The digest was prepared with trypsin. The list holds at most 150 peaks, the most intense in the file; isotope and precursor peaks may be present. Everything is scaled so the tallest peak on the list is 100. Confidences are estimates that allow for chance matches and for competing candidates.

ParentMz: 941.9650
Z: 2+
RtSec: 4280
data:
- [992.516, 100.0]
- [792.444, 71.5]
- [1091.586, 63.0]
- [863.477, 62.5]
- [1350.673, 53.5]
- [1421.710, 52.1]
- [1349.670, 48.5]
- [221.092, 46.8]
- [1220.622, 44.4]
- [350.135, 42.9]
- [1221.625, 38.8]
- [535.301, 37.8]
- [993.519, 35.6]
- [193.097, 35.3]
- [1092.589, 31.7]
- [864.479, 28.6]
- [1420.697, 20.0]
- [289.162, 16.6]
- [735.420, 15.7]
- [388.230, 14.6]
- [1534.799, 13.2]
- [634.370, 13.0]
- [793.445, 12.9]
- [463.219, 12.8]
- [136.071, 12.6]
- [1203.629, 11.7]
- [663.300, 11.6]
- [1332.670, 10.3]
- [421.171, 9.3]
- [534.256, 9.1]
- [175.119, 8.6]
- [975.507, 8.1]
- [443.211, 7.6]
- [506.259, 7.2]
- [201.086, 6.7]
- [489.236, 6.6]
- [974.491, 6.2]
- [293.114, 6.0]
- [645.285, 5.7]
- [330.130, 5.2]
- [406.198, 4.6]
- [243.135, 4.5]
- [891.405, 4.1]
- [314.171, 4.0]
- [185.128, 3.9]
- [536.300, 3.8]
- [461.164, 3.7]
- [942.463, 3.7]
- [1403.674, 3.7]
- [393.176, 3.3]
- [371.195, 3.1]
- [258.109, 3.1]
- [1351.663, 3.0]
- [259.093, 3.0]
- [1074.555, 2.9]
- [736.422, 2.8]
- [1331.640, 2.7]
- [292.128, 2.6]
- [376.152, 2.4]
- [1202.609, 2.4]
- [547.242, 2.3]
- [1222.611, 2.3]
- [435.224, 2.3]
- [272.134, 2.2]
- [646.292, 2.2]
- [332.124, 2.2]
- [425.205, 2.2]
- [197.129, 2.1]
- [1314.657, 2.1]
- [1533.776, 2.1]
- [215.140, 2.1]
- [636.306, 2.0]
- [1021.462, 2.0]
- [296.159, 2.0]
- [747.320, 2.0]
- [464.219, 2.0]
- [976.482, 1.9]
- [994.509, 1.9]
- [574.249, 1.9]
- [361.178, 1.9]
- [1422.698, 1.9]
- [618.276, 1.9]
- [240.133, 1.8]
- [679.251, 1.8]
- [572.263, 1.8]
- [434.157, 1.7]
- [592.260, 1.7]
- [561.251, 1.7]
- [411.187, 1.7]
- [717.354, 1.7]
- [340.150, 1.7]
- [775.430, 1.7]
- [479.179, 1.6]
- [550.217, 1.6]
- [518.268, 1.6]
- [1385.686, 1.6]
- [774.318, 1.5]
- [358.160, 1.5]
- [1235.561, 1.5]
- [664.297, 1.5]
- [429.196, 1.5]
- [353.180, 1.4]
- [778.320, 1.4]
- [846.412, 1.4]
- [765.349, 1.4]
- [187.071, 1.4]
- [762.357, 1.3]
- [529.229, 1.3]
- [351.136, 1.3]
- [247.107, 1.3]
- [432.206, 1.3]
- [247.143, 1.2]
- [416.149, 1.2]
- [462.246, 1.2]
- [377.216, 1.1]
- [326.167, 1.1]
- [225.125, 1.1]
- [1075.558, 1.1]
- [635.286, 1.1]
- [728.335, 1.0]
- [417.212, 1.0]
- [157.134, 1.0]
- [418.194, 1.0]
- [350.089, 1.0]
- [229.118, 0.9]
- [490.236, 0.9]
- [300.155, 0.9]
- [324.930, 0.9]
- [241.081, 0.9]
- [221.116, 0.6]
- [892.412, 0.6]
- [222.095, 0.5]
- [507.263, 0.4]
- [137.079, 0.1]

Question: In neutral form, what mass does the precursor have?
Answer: 1881.915 Da; that is (m/z − 1.00728) times 2.

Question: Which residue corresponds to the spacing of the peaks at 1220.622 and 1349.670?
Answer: Difference 129.048, in line with glutamate (E) (residue mass 129.043).

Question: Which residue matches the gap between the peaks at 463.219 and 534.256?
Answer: Observed 71.037, residue mass 71.037, matched to alanine (A).

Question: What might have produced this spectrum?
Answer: GYELAEEVEAGTVFVNR (near certain)

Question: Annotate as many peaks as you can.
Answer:
157.134: int. LA-CO
175.119: y1
185.128: int. LA
193.097: a2
201.086: int. AE
215.140: int. EL-CO
221.092: b2
222.095: b2 13C
225.125: int. EL-H2O
229.118: int. EV
241.081: int. EE-H2O
243.135: int. EL
247.143: int. VF
258.109: int. EAG
259.093: int. EE
272.134: y2-NH3
289.162: y2
293.114: int. YE
296.159: int. ELA-H2O
300.155: int. VEA
314.171: int. ELA
330.130: int. AEE
332.124: b3-H2O
340.150: int. EEV-H2O
350.135: b3
351.136: b3 13C
358.160: int. EEV
388.230: y3
406.198: int. YEL
429.196: int. AEEV
435.224: a4
443.211: int. ELAE
463.219: b4
464.219: b4 13C
506.259: a5
507.263: a5 13C
518.268: y4-NH3
534.256: b5
535.301: y4
536.300: y4 13C
634.370: y5
645.285: b6-H2O
646.292: b6-H2O 13C
663.300: b6
735.420: y6
736.422: y6 13C
792.444: y7
793.445: y7 13C
863.477: y8
864.479: y8 13C
891.405: b8
892.412: b8 13C
992.516: y9
993.519: y9 13C
1074.555: y10-NH3
1075.558: y10-NH3 13C
1091.586: y10
1092.589: y10 13C
1202.609: y11-H2O
1220.622: y11
1221.625: y11 13C
1349.670: y12
1350.673: y12 13C
1403.674: y13-NH3
1420.697: y13
1533.776: y14

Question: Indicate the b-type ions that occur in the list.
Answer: b2, b3, b4, b5, b6 and b8.